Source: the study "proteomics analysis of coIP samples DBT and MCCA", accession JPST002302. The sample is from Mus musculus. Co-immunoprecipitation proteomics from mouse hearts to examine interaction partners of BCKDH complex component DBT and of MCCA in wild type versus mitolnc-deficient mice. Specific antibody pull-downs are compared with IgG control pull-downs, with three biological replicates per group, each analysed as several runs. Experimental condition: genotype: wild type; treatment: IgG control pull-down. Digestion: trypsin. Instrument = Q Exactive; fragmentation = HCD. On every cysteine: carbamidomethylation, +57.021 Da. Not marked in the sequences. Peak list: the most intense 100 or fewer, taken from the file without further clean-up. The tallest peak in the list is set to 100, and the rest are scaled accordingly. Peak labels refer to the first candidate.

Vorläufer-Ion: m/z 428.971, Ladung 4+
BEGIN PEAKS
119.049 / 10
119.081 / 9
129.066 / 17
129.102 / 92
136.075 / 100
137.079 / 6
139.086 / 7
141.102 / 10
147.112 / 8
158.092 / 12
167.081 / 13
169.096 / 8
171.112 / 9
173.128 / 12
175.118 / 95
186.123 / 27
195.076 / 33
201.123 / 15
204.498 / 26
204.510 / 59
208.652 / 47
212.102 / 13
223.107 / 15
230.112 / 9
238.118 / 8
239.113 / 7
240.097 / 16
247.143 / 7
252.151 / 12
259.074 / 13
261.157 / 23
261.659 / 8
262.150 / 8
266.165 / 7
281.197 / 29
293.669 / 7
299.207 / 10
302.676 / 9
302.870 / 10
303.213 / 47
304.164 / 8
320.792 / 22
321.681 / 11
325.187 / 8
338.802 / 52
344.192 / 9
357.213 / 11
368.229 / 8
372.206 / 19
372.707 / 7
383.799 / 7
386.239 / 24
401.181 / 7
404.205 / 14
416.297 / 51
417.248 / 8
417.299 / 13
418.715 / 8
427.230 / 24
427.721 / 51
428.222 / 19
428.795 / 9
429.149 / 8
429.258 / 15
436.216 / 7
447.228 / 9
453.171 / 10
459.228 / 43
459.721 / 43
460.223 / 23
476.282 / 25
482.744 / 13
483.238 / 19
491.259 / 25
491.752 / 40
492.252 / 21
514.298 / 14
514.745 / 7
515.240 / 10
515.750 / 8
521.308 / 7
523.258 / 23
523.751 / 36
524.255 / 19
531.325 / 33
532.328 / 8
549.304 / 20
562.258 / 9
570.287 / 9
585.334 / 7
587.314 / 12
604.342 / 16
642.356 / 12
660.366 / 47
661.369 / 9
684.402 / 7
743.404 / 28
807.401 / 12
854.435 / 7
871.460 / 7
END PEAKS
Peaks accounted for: y1 at 175.118 | y2 at 303.213 | y3 at 416.297 | y3^2 at 208.652 | y4 at 531.325 | y4^2 at 266.165 | y5 at 660.366 | y6 at 807.401 | y6^2 at 404.205 | b2 at 186.123 | b3 at 299.207 | b4 at 386.239 | b5 at 549.304 | y1-NH3 at 158.092 | y4-NH3 at 514.298 | y5-H2O at 642.356 | y5-H2O^2 at 321.681 | y6-CH4SO at 743.404 | y6-CH4SO^2 at 372.206 | y7-CH4SO at 871.460 | y7-H2O^2 at 459.228 | y7-NH3^2 at 459.721 | y8-H2O^2 at 523.258 | y8-NH3^2 at 523.751 | b2-NH3 at 169.096 | b3-H2O at 281.197 | b3-H2O^2 at 141.102 | b4-H2O at 368.229 | a5 at 521.308 | internal-LS-CO at 173.128 | internal-LS at 201.123 | internal-TQ-H2O at 212.102 | internal-TQ at 230.112 | internal-DLK at 357.213 | immonium Y at 136.075 | immonium Y+i at 137.079 | y6-CH4SO^2+i at 372.707 | y3+i at 417.299 | y7-NH3^2+i at 460.223 | y8-NH3^2+i at 524.255 | y4+i at 532.328 | y5+i at 661.369
ID: GKLSYTQQM[Oxidation]EDLKR
Posterior probability: 0.99
PTMs: oxidation on M9
Elemental formula: C72H121N21O25S
Share of listed intensity explained: 51%
Cleavages seen: 10 of 13
Source protein: Myosin-6 (Myh6, Q02566)
Species: Mus musculus
Neutral mass: 1711.855 Da
Residues the ladder does not order: G1-K2, T6-Q8